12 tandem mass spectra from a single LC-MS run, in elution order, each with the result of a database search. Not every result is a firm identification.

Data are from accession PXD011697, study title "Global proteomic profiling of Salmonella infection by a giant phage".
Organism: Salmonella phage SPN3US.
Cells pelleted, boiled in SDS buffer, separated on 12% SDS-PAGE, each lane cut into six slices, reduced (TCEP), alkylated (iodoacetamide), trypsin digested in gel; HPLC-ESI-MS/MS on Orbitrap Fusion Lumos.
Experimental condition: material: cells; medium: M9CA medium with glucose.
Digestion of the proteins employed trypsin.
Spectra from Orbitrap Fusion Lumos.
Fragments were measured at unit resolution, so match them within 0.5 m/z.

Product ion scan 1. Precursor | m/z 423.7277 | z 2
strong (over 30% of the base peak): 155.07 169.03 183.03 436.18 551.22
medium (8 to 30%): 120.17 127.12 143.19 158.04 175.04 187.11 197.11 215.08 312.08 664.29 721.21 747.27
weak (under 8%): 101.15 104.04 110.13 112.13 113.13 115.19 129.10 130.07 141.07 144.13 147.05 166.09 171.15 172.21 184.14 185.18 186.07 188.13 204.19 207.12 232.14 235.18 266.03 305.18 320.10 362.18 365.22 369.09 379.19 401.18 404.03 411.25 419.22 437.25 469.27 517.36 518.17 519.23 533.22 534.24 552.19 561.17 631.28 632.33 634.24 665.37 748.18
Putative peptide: VDVPW[Trp->Kynurenin]AR - 0.85
Residues whose order the peaks leave open: W5-A6
Fragment annotation:
158.04	y1-NH3
175.04	y1
187.11	a2
197.11	b2-H2O
215.08	b2
411.25	b4
436.18	y3
437.25	y3 13C
533.22	y4
632.33	y5
747.27	y6
748.18	y6 13C

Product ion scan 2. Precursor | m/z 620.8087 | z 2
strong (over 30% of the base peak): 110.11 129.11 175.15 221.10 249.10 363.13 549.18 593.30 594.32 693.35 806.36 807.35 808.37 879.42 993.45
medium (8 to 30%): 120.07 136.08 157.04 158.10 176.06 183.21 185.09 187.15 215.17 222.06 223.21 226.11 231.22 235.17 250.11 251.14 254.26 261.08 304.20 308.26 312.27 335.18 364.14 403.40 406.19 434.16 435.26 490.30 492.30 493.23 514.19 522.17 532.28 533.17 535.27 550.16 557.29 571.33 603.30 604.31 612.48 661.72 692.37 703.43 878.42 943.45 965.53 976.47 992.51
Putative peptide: [Glu->pyro-Glu]-EHNADVTGFIR - 0.60
Fragment annotation:
110.11	H immonium
120.07	F immonium
157.04	y1-H2O
175.15	y1
221.10	a2
249.10	b2
335.18	a3
363.13	b3
406.19	a4
434.16	b4
435.26	y3
492.30	y4
549.18	b5
593.30	y5
692.37	y6
806.36	b8
878.42	y8
992.51	y9

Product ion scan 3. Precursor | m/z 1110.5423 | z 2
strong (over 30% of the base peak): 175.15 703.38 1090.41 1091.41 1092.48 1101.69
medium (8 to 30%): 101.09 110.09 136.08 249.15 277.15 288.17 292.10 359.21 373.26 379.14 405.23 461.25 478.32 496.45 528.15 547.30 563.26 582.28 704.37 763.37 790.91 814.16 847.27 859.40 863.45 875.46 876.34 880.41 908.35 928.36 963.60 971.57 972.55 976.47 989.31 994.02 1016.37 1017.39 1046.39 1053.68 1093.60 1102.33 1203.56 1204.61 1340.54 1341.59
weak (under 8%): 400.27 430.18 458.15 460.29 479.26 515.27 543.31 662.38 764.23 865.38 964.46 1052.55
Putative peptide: IYQSTTN[Deamidated]AHINTGDGVGMALR - 0.70 / IYQSTTNAHIN[Deamidated]TGDGVGMALR - 0.05
The site of the modification is ambiguous.
Fragment annotation under the best match:
110.09	H immonium
136.08	Y immonium
175.15	y1
249.15	a2
277.15	b2
288.17	y2
359.21	y3
405.23	b3
547.30	y5
703.38	y7
704.37	y7 13C
863.45	b8-NH3
865.38	y17^2+
875.46	y9
876.34	y9 13C
880.41	b8
908.35	y18^2+
963.60	y19-H2O^2+
976.47	y10
1017.39	b9
1090.41	y11
1101.69	precursor-H2O^2+
1203.56	y12
1204.61	y12 13C
1340.54	y13

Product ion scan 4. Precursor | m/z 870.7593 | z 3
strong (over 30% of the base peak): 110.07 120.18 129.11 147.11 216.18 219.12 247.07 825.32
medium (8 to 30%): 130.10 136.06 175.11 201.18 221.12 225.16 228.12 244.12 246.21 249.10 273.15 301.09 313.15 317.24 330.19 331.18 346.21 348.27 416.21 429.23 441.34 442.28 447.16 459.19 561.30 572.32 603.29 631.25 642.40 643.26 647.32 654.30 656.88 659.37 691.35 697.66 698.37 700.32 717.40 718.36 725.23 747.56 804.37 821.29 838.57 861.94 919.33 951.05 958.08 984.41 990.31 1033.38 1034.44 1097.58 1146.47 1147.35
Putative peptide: TNYDHPNAM[Oxidation]DHSLLFQHLQALK selected as M+1 - 0.99
Residues whose order the peaks leave open: T1-N2, Y3-H5, P6-H11, S12-L13, F15-Q16, A20-L21
Fragment annotation:
110.07	H immonium
120.18	F immonium
129.11	y1-H2O
136.06	Y immonium
147.11	y1
216.18	b2
313.15	y3-H2O
331.18	y3
441.34	y4-H2O
442.28	y4-NH3
459.19	y4
572.32	y5
603.29	a5
631.25	b5
656.88	b11^2+
691.35	y6-H2O or b12-H2O^2+
804.37	b14-H2O^2+
825.32	b7-NH3
951.05	b16^2+
984.41	y8
990.31	y17^2+
1097.58	y9

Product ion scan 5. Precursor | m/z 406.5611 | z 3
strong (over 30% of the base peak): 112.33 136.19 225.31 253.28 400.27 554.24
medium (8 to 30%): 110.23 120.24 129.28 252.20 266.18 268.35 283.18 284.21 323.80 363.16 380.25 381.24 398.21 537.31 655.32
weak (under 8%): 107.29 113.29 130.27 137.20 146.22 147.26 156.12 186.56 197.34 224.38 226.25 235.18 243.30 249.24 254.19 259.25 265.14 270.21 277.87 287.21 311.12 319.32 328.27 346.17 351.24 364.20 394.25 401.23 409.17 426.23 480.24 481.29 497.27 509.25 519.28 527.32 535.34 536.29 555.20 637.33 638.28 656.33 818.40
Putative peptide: [Delta:H(2)C(2)]-ILFYTGVNHK - 0.90
Residues whose order the peaks leave open: I1-L2
Fragment annotation:
110.23	H immonium
120.24	F immonium
136.19	Y immonium
147.26	y1
225.31	a2
235.18	b2-H2O
253.28	b2
266.18	y2-H2O
284.21	y2
323.80	b5-H2O^2+
328.27	y6^2+
380.25	y3-H2O
398.21	y3
400.27	b3
401.23	b3 13C
480.24	y4-NH3
497.27	y4
537.31	y5-NH3
554.24	y5
555.20	y5 13C
655.32	y6
656.33	y6 13C
818.40	y7

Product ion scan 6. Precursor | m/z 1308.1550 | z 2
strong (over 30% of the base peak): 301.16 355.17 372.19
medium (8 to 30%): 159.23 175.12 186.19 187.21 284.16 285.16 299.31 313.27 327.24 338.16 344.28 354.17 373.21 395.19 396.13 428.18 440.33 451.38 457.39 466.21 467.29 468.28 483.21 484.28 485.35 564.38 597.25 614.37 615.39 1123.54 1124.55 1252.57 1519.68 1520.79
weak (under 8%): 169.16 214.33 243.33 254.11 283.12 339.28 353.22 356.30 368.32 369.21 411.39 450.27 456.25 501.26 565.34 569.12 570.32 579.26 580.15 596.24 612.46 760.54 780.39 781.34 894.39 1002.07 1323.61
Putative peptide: SVNAIEPADAQPVAQTQ[Deamidated]NSELIYR - 0.60 / SVNAIEPADAQPVAQ[Deamidated]TQNSELIYR - 0.30 / SVNAIEPADAQPVAQTQN[Deamidated]SELIYR - 0.10
The site of the modification is ambiguous.
Fragment annotation under the best match:
159.23	a2
169.16	b2-H2O
175.12	y1
187.21	b2
283.12	b3-H2O
284.16	b3-NH3
301.16	b3
338.16	y2
344.28	a4
354.17	b4-H2O
355.17	b4-NH3
356.30	b4-NH3 13C
372.19	b4
373.21	b4 13C
451.38	y3
457.39	a5
467.29	b5-H2O
564.38	y4
565.34	y4 13C
596.24	b6-H2O
597.25	b6-NH3
614.37	b6
760.54	y13^2+
780.39	y6
894.39	y7
1124.55	y9
1252.57	y10
1323.61	y11
1519.68	y13
1520.79	y13 13C

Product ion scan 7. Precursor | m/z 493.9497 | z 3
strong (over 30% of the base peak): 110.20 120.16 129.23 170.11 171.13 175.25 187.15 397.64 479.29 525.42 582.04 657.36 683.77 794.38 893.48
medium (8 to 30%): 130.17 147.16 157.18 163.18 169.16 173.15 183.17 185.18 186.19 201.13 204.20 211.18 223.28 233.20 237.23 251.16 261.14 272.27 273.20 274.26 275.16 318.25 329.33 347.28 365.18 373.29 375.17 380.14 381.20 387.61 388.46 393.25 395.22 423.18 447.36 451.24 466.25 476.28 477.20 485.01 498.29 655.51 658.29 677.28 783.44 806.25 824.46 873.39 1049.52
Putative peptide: IGFIGVVHPE[Methyl]LER - 0.45 / IGFIGVVHPELE[Methyl]R - 0.40
The site of the modification is ambiguous.
Fragment annotation under the best match:
110.20	H immonium
120.16	F immonium
175.25	y1
318.25	b3
329.33	y5^2+
397.64	y6^2+
447.36	y7^2+
525.42	y9^2+
582.04	y10^2+
655.51	y11^2+
657.36	y5
658.29	y5 13C
683.77	y12^2+
794.38	y6
893.48	y7
1049.52	y9

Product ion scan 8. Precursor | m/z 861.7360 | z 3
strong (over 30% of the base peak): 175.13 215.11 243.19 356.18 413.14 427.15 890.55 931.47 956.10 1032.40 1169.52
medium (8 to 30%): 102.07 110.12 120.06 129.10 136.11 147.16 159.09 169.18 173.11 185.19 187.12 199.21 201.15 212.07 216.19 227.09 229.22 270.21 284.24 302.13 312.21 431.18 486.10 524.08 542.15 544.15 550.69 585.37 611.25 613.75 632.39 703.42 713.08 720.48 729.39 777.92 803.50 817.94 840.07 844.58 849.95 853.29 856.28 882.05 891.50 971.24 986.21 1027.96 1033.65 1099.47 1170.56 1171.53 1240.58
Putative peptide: IEN[Deamidated]GEEMPEEAIAHTEVAQESIR - 0.90
Residues whose order the peaks leave open: I1-E2, N3-E5, P8-E10, A11-I12, E16-V17, Q19-I22
Fragment annotation:
110.12	H immonium
175.13	y1
215.11	a2
243.19	b2
270.21	y2-H2O
544.15	b5
585.37	y10^2+
632.39	y5
703.42	y6
713.08	y13^2+
890.55	y16^2+
931.47	y8
956.10	y17^2+
1032.40	y9
1169.52	y10
1170.56	y10 13C
1240.58	y11

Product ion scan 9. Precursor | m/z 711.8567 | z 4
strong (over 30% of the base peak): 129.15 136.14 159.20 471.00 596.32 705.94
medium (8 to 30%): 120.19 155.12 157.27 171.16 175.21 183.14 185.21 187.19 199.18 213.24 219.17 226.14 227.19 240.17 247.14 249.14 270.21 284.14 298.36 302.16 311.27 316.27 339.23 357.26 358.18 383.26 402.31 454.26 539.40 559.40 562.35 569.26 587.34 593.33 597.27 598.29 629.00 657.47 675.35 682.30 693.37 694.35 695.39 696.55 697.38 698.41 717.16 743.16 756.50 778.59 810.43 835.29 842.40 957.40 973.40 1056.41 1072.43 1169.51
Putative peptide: DMIKPGLN[Deamidated]GELYTPGAIDDFVGHLNR selected as M+1 - 0.90
Residues whose order the peaks leave open: D1-M2, I3-E10, L24-N25
Fragment annotation:
120.19	F immonium
136.14	Y immonium
175.21	y1
247.14	b2
270.21	y4^2+
402.31	y3
471.00	y13^3+
539.40	y4
593.33	y10^2+
596.32	y5
597.27	y5 13C
629.00	y11^2+
657.47	y12^2+
695.39	y6
705.94	y13^2+
756.50	y14^2+
842.40	y7
957.40	y8
1056.41	b10
1072.43	y9
1169.51	b11

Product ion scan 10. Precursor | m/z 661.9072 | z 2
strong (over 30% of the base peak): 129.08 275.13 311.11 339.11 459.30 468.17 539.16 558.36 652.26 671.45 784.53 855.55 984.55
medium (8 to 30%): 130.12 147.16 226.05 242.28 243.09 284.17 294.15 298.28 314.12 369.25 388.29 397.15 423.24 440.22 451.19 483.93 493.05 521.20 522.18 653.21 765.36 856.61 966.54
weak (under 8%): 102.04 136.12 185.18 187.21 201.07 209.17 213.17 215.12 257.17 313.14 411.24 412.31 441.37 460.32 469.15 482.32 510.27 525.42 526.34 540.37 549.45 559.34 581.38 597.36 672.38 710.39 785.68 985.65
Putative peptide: [Glu->pyro-Glu]-ENLEALLVALKK - 0.75
Fragment annotation:
129.08	y1-H2O
147.16	y1
226.05	b2
257.17	y2-H2O
275.13	y2
311.11	a3
339.11	b3
388.29	y3
440.22	a4
451.19	b4-NH3
459.30	y4
460.32	y4 13C
468.17	b4
469.15	b4 13C
483.93	y9-H2O^2+
493.05	y9^2+
521.20	b5-H2O
522.18	b5-NH3
539.16	b5
549.45	y10^2+
558.36	y5
559.34	y5 13C
597.36	y11-H2O^2+
652.26	b6
653.21	b6 13C
671.45	y6
672.38	y6 13C
765.36	b7
784.53	y7
785.68	y7 13C
855.55	y8
856.61	y8 13C
966.54	y9-H2O
984.55	y9
985.65	y9 13C

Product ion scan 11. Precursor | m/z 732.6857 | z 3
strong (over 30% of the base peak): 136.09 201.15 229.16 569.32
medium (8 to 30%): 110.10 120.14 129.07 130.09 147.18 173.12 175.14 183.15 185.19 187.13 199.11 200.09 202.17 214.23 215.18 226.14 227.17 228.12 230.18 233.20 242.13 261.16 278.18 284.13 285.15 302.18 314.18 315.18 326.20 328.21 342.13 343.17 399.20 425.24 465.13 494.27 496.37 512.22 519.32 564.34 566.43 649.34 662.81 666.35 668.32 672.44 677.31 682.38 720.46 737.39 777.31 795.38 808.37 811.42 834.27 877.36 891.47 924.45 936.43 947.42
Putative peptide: DIITSIIDGGMEYDHASVMK selected as M+1 - 0.90
Residues whose order the peaks leave open: D1-I2, T4-I7, G9-D14, H15-V18
Fragment annotation:
110.10	H immonium
136.09	Y immonium
147.18	y1
201.15	a2
229.16	b2
261.16	y2-NH3
278.18	y2
314.18	a3
342.13	b3
425.24	b4-H2O
662.81	y12^2+
672.44	y6
720.46	y13^2+

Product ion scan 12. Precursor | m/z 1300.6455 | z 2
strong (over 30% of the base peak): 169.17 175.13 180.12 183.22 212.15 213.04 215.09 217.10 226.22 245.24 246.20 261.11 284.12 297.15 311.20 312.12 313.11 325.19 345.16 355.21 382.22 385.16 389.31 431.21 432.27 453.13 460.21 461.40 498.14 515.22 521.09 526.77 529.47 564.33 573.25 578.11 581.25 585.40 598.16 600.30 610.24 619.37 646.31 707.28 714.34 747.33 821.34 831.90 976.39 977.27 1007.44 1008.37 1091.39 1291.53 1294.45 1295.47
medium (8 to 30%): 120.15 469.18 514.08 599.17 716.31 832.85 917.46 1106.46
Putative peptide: FPQ[Deamidated]SGTLEFSDVTVDQTTGSITLR - 0.65 / FPQSGTLEFSDVTVDQTTGSITLR selected as M+1 - 0.15
A deamidated peptide is hard to tell from a heavier isotope of the unmodified one.
Fragment annotation under the best match:
175.13	y1
217.10	a2
245.24	b2
389.31	y3
619.37	b6
646.31	y6
714.34	b7-H2O
747.33	y7
976.39	y9
977.27	y9 13C
1091.39	y10